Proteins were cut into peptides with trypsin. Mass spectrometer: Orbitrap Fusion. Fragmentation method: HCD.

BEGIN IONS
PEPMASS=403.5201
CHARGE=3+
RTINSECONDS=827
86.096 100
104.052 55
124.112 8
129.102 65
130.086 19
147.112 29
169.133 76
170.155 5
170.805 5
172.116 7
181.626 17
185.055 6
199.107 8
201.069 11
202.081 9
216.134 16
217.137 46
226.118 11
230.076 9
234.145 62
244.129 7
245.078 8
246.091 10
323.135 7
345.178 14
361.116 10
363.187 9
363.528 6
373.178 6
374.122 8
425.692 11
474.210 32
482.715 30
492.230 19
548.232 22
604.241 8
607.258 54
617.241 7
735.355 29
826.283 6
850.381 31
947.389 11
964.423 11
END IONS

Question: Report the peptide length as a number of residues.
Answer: Length: 10 residues.

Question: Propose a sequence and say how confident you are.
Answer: IMNDKDEESK
Confidence in the match: 99%

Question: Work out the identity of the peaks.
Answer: imm L/I (86.096), y1-H2O (129.102), y2 (234.145), imm M (104.052), y5 (607.258), a2 (217.137), y7 (850.381), y8^2 (482.715), y1 (147.112), y6 (735.355), y9^2 (548.232), y1-NH3 (130.086), y4 (492.230), y2-H2O (216.134), y3-H2O (345.178), y8 (964.423), y7^2 (425.692), y8-NH3 (947.389), int MN (246.091), int MND (361.116), y3 (363.187), int ND-CO (202.081), int ND (230.076), int DE (245.078), int DEE (374.122), int DK (244.129)

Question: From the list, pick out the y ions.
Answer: y1, y2, y3, y4, y5, y6, y7, y8 and y9.

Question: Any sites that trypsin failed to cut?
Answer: missed=1; after K5.